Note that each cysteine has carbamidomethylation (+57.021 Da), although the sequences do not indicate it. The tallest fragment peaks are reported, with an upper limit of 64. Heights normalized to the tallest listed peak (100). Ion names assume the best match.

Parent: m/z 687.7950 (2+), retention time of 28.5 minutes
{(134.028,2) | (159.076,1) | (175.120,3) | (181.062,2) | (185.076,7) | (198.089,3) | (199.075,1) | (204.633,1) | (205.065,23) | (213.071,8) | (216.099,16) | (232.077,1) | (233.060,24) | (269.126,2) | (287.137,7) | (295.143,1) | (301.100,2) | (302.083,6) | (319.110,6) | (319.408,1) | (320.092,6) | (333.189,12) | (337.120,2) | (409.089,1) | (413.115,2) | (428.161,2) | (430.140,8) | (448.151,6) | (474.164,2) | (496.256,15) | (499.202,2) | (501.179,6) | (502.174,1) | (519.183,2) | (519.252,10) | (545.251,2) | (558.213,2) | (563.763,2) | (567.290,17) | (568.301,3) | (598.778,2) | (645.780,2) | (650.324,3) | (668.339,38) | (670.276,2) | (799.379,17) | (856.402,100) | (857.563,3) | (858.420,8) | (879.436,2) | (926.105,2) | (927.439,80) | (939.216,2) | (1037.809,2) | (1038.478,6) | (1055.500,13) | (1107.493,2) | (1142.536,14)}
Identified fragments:
175.120 → y1
333.189 → y3
496.256 → y4
567.290 → y5
668.339 → y6
799.379 → y7
856.402 → y8
927.439 → y9
232.077 → b2
319.110 → b3
448.151 → b4
519.183 → b5
650.324 → y6-H2O
1038.478 → y10-H2O
598.778 → y12-H2O 2+
301.100 → b3-H2O
430.140 → b4-H2O
501.179 → b5-H2O
159.076 → internal-AS
Match: CASQ(deam)AGMTAYGTR - 75%; else CASQAGMTAYGTR picked at isotope +1 - 20%
Species: Homo sapiens

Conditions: The sample was prepared from Homo sapiens. Protein cleavage by trypsin. MS/MS fragmentation: HCD.